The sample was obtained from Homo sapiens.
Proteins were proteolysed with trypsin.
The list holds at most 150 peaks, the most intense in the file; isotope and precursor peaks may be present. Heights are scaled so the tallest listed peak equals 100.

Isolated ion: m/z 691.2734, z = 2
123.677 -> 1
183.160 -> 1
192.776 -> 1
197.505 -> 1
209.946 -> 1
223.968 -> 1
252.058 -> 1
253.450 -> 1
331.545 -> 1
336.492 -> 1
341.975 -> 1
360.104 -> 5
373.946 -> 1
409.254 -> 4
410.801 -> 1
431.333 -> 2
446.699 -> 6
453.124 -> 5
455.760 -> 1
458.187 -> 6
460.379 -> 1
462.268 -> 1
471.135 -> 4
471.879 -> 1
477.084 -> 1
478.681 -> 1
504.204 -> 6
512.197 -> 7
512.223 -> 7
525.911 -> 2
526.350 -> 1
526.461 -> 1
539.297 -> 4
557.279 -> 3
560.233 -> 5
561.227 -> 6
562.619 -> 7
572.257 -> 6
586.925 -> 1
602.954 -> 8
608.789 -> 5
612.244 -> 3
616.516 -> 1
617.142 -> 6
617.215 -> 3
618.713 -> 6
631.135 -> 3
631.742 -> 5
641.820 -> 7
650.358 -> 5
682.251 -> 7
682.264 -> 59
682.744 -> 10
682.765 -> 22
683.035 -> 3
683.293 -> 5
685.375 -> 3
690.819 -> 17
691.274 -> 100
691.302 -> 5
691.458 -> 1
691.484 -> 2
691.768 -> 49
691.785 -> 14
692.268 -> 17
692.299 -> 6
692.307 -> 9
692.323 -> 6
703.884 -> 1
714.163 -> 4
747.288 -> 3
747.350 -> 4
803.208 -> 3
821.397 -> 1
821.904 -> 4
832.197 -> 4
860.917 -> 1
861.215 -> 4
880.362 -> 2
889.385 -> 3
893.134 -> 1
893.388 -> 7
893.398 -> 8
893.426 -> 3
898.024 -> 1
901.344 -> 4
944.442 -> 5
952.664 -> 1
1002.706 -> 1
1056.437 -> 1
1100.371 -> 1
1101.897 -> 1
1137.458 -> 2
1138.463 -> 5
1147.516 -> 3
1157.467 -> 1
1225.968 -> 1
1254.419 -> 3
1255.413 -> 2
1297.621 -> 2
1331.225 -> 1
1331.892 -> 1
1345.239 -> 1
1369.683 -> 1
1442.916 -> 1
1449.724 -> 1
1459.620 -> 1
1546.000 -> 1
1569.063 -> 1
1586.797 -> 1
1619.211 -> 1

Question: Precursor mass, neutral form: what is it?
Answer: The expression (m/z − 1.00728) × 2 evaluates to 1380.532 Da.

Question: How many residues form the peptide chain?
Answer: Residues: 10.

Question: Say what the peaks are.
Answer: y5+ 650.358, y6+ 893.388, y8+ 1137.458, b3+ 360.104, b6+ 861.215, b4-H2O+ 471.135, b5-H2O+ 714.163, p-H2O++ 682.264, internal-DEY(+79.97)E 617.142, p-H2O++ isotope 682.765

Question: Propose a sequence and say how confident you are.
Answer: EDDEY(+79.97)EAFRK
How sure: 98%

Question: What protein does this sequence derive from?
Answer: SURP and G-patch domain-containing protein 1 (SUGP1, Q8IWZ8), residues 615 to 624.